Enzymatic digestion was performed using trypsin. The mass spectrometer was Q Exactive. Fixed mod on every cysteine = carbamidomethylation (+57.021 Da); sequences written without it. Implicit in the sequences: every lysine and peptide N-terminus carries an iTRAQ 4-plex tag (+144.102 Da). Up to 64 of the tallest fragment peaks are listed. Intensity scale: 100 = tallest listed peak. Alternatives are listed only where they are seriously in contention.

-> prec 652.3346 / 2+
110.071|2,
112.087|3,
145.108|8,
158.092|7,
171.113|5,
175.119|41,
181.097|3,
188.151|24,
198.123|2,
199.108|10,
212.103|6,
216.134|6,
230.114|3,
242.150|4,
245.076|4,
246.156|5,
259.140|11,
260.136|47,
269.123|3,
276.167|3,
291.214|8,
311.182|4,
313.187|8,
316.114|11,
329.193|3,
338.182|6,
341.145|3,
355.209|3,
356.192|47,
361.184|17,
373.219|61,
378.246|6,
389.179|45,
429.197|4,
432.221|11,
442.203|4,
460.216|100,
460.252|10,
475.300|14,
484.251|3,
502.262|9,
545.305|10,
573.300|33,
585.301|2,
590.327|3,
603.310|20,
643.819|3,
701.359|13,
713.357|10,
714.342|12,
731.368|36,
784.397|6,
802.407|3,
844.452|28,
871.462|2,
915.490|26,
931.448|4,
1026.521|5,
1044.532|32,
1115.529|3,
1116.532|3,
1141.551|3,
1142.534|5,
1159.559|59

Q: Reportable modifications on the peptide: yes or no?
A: No reportable modification.

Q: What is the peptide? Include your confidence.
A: DEAIQTEPTR (99%)

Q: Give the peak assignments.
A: 112.087 -> R-NH3 immonium | 145.108 -> intact tag | 158.092 -> y1-NH3 | 171.113 -> int(PT-CO) | 175.119 -> y1 | 181.097 -> int(PT-H2O) | 199.108 -> int(PT) | 212.103 -> int(QT-H2O) | 230.114 -> int(QT) | 242.150 -> int(IQ) | 259.140 -> y2-NH3 | 260.136 -> b1 | 276.167 -> y2 | 313.187 -> int(AIQ) | 355.209 -> y3-H2O | 356.192 -> y3-NH3 | 361.184 -> a2 | 373.219 -> y3 | 389.179 -> b2 | 429.197 -> int(TEPT) | 432.221 -> a3 | 442.203 -> b3-H2O | 460.216 -> b3 | 484.251 -> y4-H2O | 502.262 -> y4 | 545.305 -> a4 | 573.300 -> b4 | 585.301 -> y5-H2O | 603.310 -> y5 | 643.819 -> parent-NH3^2+ | 701.359 -> b5 | 713.357 -> y6-H2O | 714.342 -> y6-NH3 | 731.368 -> y6 | 784.397 -> b6-H2O | 802.407 -> b6 | 844.452 -> y7 | 915.490 -> y8 | 931.448 -> b7 | 1026.521 -> y9-H2O | 1044.532 -> y9

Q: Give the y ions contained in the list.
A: y1, y2, y3, y4, y5, y6, y7, y8 and y9.

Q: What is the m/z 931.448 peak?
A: mz=931.448; ion=b7; description=the first 7 residues (DEAIQTE), charge 1+